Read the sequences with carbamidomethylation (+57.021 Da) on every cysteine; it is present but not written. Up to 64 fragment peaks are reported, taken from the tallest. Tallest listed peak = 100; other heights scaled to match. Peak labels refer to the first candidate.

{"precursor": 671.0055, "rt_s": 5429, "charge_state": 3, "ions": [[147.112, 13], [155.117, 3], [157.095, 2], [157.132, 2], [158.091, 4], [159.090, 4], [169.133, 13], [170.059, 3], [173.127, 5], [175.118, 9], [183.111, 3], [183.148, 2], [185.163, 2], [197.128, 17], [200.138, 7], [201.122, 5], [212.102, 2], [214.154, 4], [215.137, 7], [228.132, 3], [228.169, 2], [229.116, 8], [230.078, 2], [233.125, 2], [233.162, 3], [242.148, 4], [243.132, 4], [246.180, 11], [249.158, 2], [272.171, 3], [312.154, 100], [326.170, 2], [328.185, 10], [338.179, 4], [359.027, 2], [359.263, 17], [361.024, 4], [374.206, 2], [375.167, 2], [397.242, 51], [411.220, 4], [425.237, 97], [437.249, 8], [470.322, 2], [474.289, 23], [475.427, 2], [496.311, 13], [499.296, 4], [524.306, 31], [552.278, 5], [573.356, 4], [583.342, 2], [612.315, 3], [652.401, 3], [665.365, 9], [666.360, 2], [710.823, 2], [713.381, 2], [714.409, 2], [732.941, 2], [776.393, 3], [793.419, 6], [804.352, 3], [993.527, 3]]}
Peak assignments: y1-NH3+ (158.091); y1+ (175.118); b2+ (212.102); y2+ (338.179); b3+ (375.167); y3+ (437.249); y4+ (552.278); y5+ (665.365); y6-NH3+ (776.393); y6+ (793.419); b7+ (804.352); y8+ (993.527)
Call: NPYLNDSLTSLQLDVYR (0.90)
Modified residues: none
Elemental formula: C89H139N23O30
Calculated monoisotopic mass: 2010.0058 Da
Precursor mass error: -5.5 ppm
Cleavages seen: 10 of 16
Source protein: Outer membrane protein assembly factor BamA (NITMOv2_3540, A0A0K2GH52)
Location: 502-518
Species: Nitrospira moscoviensis
Precursor neutral mass: 2009.995 Da
Residues the ladder does not order: N1-P2, L4-S7, L8-T9, S10-L11

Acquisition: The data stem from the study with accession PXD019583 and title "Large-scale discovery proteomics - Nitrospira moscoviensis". The sample analysed here came from Nitrospira moscoviensis. Conditions of this sample: run type: fraction series; strain: M-1; genome: NZ_CP011801.1; material: cells; medium: NOB mineral salts medium with nitrite; setting: membrane bioreactor, steady state; extract: soluble protein fraction, high pH reversed-phase fractionated; fraction: high pH fraction 6. Digestion protease: trypsin. The experiment used Q Exactive as its mass spectrometer.